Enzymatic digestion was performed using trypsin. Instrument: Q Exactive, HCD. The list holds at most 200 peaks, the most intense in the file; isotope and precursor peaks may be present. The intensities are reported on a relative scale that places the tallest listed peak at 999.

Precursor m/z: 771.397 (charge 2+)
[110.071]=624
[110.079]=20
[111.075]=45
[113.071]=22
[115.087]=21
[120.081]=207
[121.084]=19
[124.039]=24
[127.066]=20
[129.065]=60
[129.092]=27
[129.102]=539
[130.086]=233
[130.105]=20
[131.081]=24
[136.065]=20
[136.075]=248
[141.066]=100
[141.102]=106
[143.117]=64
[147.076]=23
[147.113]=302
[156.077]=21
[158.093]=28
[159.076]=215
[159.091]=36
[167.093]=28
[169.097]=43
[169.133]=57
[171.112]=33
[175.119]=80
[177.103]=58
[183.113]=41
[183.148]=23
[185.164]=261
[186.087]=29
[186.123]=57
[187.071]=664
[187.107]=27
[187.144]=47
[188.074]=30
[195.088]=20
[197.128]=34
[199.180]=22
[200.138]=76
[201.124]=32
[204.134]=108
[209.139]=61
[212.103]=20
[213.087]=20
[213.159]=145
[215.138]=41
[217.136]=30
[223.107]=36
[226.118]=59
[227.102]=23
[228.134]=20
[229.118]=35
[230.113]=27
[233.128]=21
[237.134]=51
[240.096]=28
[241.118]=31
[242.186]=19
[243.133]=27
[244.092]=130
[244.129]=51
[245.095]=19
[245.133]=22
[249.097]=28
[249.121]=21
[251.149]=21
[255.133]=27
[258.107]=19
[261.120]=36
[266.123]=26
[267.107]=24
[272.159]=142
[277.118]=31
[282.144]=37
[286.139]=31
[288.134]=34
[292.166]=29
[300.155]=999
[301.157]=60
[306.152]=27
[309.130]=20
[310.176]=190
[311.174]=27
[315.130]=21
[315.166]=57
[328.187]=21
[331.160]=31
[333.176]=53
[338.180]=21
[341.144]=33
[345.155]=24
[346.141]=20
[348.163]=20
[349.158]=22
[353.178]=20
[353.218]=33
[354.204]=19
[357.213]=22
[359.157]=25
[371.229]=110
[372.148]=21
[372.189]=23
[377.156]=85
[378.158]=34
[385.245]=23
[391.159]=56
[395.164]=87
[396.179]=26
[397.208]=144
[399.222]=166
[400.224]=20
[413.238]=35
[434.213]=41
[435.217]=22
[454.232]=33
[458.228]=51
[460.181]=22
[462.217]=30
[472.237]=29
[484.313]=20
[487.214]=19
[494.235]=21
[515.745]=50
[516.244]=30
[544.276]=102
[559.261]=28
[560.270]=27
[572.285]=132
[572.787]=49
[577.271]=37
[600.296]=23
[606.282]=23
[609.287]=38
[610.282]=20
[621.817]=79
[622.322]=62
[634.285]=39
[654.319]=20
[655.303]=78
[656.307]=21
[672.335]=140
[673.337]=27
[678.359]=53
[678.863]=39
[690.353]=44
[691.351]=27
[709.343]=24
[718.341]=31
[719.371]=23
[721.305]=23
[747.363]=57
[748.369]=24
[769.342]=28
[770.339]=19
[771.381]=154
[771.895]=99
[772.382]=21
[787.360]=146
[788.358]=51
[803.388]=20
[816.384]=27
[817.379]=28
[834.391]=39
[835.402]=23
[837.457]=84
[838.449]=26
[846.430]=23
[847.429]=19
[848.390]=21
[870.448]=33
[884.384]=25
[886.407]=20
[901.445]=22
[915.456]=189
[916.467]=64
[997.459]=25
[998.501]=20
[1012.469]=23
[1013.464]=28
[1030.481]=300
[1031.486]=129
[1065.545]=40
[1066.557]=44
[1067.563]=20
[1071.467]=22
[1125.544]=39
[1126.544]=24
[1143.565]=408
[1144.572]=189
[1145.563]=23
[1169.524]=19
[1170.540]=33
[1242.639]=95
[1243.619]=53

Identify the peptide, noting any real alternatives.
1. GELVLDKDQFSYK: high

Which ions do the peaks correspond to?
imm(F)	120.08
imm(F) M+1	121.08
y(1)-H2O	129.10
y(1)-NH3	130.09
y(1)-H2O M+1	130.11
imm(Y)	136.08
y(1)	147.11
a(2)	159.08
LV-CO internal	185.16
b(2)	187.07
b(2) M+1	188.07
LD-CO internal	201.12
LV internal	213.16
EL-CO internal	215.14
LD internal	229.12
EL internal	243.13
DQ internal	244.09
DK internal	244.13
DQ internal M+1	245.10
a(3)	272.16
b(3)-H2O	282.14
y(2)-H2O	292.17
b(3)	300.16
b(3) M+1	301.16
y(2)	310.18
VLD internal	328.19
LDK internal	357.21
DKD internal	359.16
a(4)	371.23
KDQ internal	372.19
DQF internal	391.16
y(3)	397.21
b(4)	399.22
b(4) M+1	400.22
y(7) 2+	458.23
LDKD internal	472.24
DKDQ internal	487.21
y(8) 2+	515.75
y(8) 2+ M+1	516.24
y(4)	544.28
y(9) 2+	572.29
y(9) 2+ M+1	572.79
y(10) 2+	621.82
y(10) 2+ M+1	622.32
y(5)-H2O	654.32
y(5)-NH3	655.30
y(5)-NH3 M+1	656.31
y(5)	672.34
y(5) M+1	673.34
y(11) 2+	678.36
y(11) 2+ M+1	678.86
y(6)-H2O	769.34
y(6)-H2O M+1	770.34
y(6)	787.36
y(6) M+1	788.36
b(8)	870.45
y(7)	915.46
y(7) M+1	916.47
y(8)-H2O	1012.47
y(8)-NH3	1013.46
y(8)	1030.48
y(8) M+1	1031.49
y(9)-H2O	1125.54
y(9)-H2O M+1	1126.54
y(9)	1143.57
y(9) M+1	1144.57
y(10)	1242.64

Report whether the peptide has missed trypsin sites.
It contains 1, located after K7.